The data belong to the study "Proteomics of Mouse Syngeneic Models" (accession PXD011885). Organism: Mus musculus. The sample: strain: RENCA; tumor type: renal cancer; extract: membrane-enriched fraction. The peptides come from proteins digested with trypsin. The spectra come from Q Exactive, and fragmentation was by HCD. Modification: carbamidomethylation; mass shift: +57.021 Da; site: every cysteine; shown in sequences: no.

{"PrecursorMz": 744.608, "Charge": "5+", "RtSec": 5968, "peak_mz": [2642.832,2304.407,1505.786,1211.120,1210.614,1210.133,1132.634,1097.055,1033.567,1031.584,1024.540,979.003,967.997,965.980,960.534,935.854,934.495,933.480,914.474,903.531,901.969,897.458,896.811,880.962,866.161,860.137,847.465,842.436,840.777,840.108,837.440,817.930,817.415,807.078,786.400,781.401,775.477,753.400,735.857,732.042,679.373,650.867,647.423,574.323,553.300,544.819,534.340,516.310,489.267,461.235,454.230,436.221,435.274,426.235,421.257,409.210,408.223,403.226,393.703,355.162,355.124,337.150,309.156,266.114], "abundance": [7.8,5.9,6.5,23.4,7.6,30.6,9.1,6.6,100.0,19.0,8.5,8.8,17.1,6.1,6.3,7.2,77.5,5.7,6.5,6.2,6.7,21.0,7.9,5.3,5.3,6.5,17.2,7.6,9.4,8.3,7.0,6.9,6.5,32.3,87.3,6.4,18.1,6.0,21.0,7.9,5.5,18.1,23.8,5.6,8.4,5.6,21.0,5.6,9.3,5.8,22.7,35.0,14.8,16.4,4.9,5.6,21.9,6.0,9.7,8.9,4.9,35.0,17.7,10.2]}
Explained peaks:
  393.703 y(7)++
  421.257 internal ALHV
  426.235 internal SPLQ
  435.274 b(4)
  454.230 internal LQPD
  461.235 y(4)
  516.310 b(9)++
  534.340 b(5)
  544.819 b(10)++
  574.323 y(5)
  647.423 b(6)
  775.477 b(7)
  786.400 y(7)
  807.078 y(21)+++
  840.108 y(22)+++
  896.811 y(24)+++
  903.531 b(8)
  914.474 y(8)
  935.854 b(25)+++
  979.003 y(17)++
  1031.584 b(9)
  1097.055 y(19)++
  1210.133 y(21)++
Candidate: LALHVLQQQGLVPEHVESRPLYSPLQPDIEQGK
Probability correct: 90%
Theoretical neutral mass: 3717.9842 Da | Intensity explained: 38% | Bond coverage: 15 of 32 | Source protein: Dysferlin (Dysf, Q9ESD7) | Precursor neutral mass: 3718.004 Da